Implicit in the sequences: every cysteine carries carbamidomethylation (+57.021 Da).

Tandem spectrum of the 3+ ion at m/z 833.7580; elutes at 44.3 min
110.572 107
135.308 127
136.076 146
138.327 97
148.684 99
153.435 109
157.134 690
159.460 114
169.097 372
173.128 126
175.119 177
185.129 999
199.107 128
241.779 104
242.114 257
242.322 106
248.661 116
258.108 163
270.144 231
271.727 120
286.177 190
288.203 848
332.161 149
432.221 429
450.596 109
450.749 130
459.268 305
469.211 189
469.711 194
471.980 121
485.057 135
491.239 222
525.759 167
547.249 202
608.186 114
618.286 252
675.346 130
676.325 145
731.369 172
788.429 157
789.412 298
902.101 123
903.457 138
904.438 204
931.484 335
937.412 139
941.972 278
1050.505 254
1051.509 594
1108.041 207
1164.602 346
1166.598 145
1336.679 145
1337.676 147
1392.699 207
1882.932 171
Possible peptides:
  AITPAYPANHADIIFDITDGN(deam)LR 40%
Precursor neutral mass: 2498.252 Da
Fragment annotation: {"b2": 185.129, "y2": 288.203, "a2": 157.134, "y9": 1051.509, "int(PA)": 169.097, "y10": 1164.602, "y7": 789.412, "y17++": 941.972, "y19-NH3++": 1050.505, "int(TPA)": 270.144, "int(PANHA)": 491.239, "y12": 1392.699, "y8": 904.438, "b3": 286.177, "y1": 175.119, "y17": 1882.932, "int(PAY)": 332.161, "immonium Y": 136.076, "y6": 676.325, "b17-H2O++": 903.457, "int(TP)": 199.107}

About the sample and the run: Digestion was done with trypsin. What were the spectra measured on? Q Exactive.